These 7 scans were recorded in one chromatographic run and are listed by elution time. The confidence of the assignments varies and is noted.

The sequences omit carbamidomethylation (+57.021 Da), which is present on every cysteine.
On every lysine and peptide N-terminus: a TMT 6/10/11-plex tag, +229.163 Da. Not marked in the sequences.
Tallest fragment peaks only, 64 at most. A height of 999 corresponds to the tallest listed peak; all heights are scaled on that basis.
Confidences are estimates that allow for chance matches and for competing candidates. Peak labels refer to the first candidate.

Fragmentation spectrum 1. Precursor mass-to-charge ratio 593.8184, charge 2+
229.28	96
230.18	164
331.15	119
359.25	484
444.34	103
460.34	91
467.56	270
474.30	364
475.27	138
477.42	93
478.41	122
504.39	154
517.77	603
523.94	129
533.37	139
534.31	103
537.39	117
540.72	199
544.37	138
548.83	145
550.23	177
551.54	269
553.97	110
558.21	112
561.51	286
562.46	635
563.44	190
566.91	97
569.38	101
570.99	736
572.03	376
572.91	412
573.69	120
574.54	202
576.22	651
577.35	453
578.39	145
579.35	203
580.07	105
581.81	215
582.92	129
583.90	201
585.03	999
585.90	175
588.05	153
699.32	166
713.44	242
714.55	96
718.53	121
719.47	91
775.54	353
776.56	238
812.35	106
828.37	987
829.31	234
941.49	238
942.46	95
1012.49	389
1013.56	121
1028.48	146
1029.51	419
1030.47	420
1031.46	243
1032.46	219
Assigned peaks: 713.44 y6, 474.30 b2 +ES[+27.9949], 699.32 b4 +PQ, 941.49 b6 +EI, 1012.49 b7 +A, 331.15 a1, 359.25 y3 or b1, 828.37 y7 or b5, 585.03 prec-H2O(2+), 475.27 b2 13C, 714.55 y6 13C, 942.46 b6 13C, 1013.56 b7 13C
Proposed peptide: ES[+27.9949]PQEIAR (prob. 0.85); alternatively something unlisted (prob. 0.15)
Mods: formylation on S2
Intensity explained: 28%
Protein: Sorbitol dehydrogenase (SORD, Q00796)
Position in protein: 227-234

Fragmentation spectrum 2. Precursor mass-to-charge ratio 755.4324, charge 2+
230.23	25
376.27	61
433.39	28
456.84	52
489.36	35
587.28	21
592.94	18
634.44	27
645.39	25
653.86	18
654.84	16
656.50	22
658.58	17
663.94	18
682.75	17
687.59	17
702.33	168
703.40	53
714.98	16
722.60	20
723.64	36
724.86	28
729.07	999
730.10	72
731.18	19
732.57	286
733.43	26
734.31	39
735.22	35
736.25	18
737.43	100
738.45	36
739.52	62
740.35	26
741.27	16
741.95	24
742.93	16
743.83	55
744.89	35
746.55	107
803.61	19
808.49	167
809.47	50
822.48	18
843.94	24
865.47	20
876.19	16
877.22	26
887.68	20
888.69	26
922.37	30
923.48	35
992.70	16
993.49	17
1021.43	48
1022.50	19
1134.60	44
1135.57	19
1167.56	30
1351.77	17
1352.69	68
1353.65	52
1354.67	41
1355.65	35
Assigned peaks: 376.27 y1 +K, 489.36 y2 +L, 645.39 y4 +GV, 808.49 y5 +Y, 923.48 y6 +D, 1167.56 y8 +S[+27.9949]E, 587.28 b3 +LS[+27.9949]E, 702.33 b4 +D, 922.37 b6 +YG, 1021.43 b7 +V, 1134.60 b8 +L, 746.55 prec-H2O(2+), 703.40 b4 13C, 809.47 y5 13C, 1022.50 b7 13C, 1135.57 b8 13C
Proposed peptide: LS[+27.9949]EDYGVLK (prob. 0.85); alternatively something unlisted (prob. 0.15)
Mods: formylation on S2
Intensity explained: 26%
Protein: Peroxiredoxin-2 (PRDX2, P32119)
Position in protein: 111-119

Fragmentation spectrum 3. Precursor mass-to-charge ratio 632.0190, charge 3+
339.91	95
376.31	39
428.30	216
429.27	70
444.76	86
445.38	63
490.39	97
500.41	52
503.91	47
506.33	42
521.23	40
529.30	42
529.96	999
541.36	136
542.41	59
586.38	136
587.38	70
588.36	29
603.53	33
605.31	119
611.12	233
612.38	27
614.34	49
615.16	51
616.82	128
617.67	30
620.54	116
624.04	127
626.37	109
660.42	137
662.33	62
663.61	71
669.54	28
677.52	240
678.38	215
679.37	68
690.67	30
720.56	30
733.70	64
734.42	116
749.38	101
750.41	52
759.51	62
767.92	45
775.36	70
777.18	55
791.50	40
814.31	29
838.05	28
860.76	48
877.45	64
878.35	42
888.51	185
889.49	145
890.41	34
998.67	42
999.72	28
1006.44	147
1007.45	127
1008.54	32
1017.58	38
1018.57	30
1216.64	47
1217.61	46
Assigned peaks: 428.30 y4, 541.36 y5 +L, 678.38 y6 +H, 791.50 y7 +L, 888.51 y8 +P, 444.76 y8(2+), 1017.58 y9 +E, 586.38 b3 +LS[+27.9949]Q, 749.38 b4 +Y, 877.45 b5 +Q, 1006.44 b6 +E, 1216.64 b8 +PL, 677.52 b9(2+) +H, 660.42 y6-H2O, 339.91 y6(2+) or y9(3+), 626.37 prec-H2O(3+), 429.27 y4 13C, 542.41 y5 13C, 587.38 b3 13C, 679.37 y6 13C, 750.41 b4 13C, 878.35 b5 13C, 1018.57 y9 13C
Proposed peptide: LS[+27.9949]QYQEPLHLPGVR (prob. 0.85); alternatively something unlisted (prob. 0.15)
Mods: formylation on S2
Intensity explained: 40%
Protein: Propionyl-CoA carboxylase alpha chain, mitochondrial (PCCA, P05165)
Position in protein: 417-430

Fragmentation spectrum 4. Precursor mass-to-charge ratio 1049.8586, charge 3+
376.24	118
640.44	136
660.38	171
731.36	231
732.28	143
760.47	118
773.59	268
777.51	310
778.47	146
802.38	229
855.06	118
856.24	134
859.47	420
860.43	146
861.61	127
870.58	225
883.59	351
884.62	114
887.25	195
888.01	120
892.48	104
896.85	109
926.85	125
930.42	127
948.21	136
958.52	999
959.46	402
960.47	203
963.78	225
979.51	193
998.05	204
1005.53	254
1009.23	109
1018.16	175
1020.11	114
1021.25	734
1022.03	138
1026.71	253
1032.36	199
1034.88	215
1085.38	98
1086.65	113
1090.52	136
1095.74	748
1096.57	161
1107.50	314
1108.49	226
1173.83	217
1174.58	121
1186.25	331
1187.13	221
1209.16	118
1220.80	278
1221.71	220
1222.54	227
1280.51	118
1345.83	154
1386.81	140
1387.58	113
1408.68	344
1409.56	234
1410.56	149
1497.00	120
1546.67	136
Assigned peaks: 376.24 y1 +K, 777.51 y4 +QCL, 892.48 y5 +D, 979.51 y6 +S, 1107.50 y7 +Q, 1222.54 y8 +D, 1408.68 y10 +GE, 773.59 y11(2+) +H, 855.06 y12(2+) +Y, 883.59 y13(2+) +G, 948.21 y14(2+) +E, 1095.74 y17(2+) +PVV, 1173.83 y19(2+) +GV, 1209.16 y20(2+) +A, 1345.83 y23(2+) +MAA, 660.38 b4, 731.36 b5 +A, 802.38 b6 +A, 859.47 b7 +G, 958.52 b8 +V, 870.58 b15(2+), 963.78 b17(2+) +GE, 1021.25 b18(2+) +D, 1186.25 b21(2+) +QSD, 1386.81 b24(2+) +QCL, 1090.52 y7-NH3, 1086.65 y17-H2O(2+), 732.28 b5 13C, 778.47 y4 13C, 860.43 b7 13C, 959.46 b8 13C, 1108.49 y7 13C, 1409.56 y10 13C
Proposed peptide: S[+27.9949]IMAAAGVPVVEGYHGEDQSDQCLK (prob. 0.85); alternatively something unlisted (prob. 0.15)
Mods: formylation on S1
Intensity explained: 65%
Protein: Methylcrotonoyl-CoA carboxylase subunit alpha, mitochondrial (MCCC1, Q96RQ3)
Position in protein: 168-192

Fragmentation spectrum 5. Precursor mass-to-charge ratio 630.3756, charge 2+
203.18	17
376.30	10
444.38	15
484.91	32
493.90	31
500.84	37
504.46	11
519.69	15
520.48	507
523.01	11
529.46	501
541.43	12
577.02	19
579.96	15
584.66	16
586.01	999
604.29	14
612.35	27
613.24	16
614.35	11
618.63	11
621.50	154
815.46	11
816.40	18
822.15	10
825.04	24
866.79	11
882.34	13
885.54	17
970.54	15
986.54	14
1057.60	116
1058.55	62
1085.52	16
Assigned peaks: 885.54 b6, 986.54 b7 +T, 1057.60 b8 +A, 621.50 prec-H2O(2+), 1058.55 b8 13C
Proposed peptide: LVVS[+27.9949]TQTALA (prob. 0.65); alternatively LVVST[+27.9949]QTALA (prob. 0.20); alternatively something unlisted (prob. 0.15)
Protein: Albumin (ALB, P02769)
Position in protein: 598-607

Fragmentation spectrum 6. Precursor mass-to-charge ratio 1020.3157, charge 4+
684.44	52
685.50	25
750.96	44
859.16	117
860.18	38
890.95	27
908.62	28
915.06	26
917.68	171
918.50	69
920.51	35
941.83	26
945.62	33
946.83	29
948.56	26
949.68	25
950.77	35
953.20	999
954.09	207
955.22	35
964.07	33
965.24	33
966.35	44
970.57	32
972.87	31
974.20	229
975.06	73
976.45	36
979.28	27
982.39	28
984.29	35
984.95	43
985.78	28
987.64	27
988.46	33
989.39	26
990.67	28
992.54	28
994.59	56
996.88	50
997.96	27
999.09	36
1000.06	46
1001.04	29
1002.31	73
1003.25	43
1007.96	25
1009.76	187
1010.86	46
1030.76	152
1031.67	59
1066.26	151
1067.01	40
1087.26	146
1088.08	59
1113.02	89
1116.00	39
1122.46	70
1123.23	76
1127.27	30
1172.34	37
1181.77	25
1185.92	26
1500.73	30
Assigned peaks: 953.20 y13(2+), 1009.76 y14(2+) +L, 1066.26 y15(2+) +L, 1172.34 y17(2+) +VI, 684.44 b4, 1500.73 b11, 917.68 b14(2+) +SM[+15.9949]V, 974.20 b15(2+) +I, 1030.76 b16(2+) +L, 1087.26 b17(2+) +L, 685.50 b4 13C
Proposed peptide: VLELPYQGEELSM[+15.9949]VILLPDDIEDESTGLKK isolated at M+1 (prob. 0.90)
Mods: oxidation on M13
Intensity explained: 48%
Protein: Leukocyte elastase inhibitor (SERPINB1, P30740)
Position in protein: 216-245

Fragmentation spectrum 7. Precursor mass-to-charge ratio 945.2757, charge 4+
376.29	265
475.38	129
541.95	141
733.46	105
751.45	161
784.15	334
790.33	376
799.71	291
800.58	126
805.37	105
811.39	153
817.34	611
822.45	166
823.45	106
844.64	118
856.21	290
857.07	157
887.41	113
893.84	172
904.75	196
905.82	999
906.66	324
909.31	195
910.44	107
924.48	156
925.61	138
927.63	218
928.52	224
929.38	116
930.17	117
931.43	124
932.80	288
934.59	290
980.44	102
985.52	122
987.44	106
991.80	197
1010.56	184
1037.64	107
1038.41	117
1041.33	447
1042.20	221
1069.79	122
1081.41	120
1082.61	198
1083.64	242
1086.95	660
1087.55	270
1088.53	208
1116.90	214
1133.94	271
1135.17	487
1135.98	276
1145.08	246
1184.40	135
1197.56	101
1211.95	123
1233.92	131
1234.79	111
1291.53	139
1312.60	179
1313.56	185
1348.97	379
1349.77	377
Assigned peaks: 376.29 y1 +K, 475.38 y2 +V, 751.45 y4 +T[+27.9949]F, 822.45 y5 +A, 985.52 y6 +Y, 1082.61 y7 +P, 1197.56 y8 +D, 1312.60 y9 +D, 799.71 b10(2+), 856.21 b11(2+) +L, 905.82 b12(2+) +V, 991.80 b14(2+) +GD, 1041.33 b15(2+) +V, 1069.79 b16(2+) +G, 1133.94 b17(2+) +Q, 1184.40 b18(2+) +T, 1233.92 b19(2+) +V, 1291.53 b20(2+) +D, 1348.97 b21(2+) +D, 733.46 y4-H2O, 924.48 b6-NH3, 823.45 y5 13C, 1313.56 y9 13C
Proposed peptide: NIILEEGKEILVGDVGQTVDDPYAT[+27.9949]FVK (prob. 0.85); alternatively something unlisted (prob. 0.15)
Mods: formylation on T25
Intensity explained: 37%
Protein: Cofilin-1 (CFL1, P23528)
Position in protein: 46-73

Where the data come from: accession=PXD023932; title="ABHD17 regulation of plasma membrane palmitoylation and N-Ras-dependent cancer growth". The specimen is from Homo sapiens. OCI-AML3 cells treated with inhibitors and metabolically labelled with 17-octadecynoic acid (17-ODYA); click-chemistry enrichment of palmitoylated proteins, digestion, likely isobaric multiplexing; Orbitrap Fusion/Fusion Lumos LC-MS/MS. Sample details: strain: OCI-AML3; material: cells. The proteins had been digested by trypsin. Fragmentation was carried out by CID. The fragment scans are low resolution (about ±0.5 m/z).